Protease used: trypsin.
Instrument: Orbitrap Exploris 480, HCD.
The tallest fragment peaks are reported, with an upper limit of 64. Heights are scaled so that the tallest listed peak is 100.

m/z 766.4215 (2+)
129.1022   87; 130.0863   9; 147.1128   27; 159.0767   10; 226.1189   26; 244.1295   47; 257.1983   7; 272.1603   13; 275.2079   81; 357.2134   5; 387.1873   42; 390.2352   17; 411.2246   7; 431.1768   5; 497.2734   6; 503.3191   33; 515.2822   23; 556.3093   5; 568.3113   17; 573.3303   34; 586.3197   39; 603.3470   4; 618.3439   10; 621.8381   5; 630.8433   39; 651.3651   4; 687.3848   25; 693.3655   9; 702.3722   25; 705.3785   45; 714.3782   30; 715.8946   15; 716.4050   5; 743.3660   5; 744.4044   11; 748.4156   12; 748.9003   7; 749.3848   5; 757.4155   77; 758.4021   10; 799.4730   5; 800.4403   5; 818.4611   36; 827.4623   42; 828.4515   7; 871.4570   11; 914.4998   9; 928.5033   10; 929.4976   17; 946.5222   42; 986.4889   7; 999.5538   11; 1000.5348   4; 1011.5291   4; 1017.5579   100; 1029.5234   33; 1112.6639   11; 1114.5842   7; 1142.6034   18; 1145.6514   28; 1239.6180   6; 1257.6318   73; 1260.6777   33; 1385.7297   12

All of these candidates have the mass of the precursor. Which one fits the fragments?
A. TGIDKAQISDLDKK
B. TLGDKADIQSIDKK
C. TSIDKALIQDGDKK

Option A, TGIDKAQISDLDKK. Matched fragment ions of the b and y series: 28 for A, 20 for B and 8 for C.

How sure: high
Fragment ions: 147.1128 = y(1), 275.2079 = y(2), 390.2352 = y(3), 503.3191 = y(4), 618.3439 = y(5), 705.3785 = y(6), 818.4611 = y(7), 946.5222 = y(8), 1017.5579 = y(9), 1145.6514 = y(10), 573.3303 = y(10)(2+), 1260.6777 = y(11), 630.8433 = y(11)(2+), 687.3848 = y(12)(2+), 715.8946 = y(13)(2+), 159.0767 = b(2), 272.1603 = b(3), 387.1873 = b(4), 515.2822 = b(5), 586.3197 = b(6), 714.3782 = b(7), 827.4623 = b(8), 914.4998 = b(9), 1029.5234 = b(10), 1142.6034 = b(11), 1257.6318 = b(12), 1385.7297 = b(13), 693.3655 = b(13)(2+), 129.1022 = y(1)-H2O, 130.0863 = y(1)-NH3, 257.1983 = y(2)-H2O, 928.5033 = y(8)-H2O, 929.4976 = y(8)-NH3, 999.5538 = y(9)-H2O, 1000.5348 = y(9)-NH3, 621.8381 = y(11)-H2O(2+), 497.2734 = b(5)-H2O, 568.3113 = b(6)-H2O, 1239.6180 = b(12)-H2O, 799.4730 = a(8), 757.4155 = precursor-H2O(2+), 244.1295 = int. DK, 357.2134 = int. IDK, 431.1768 = int. SDLD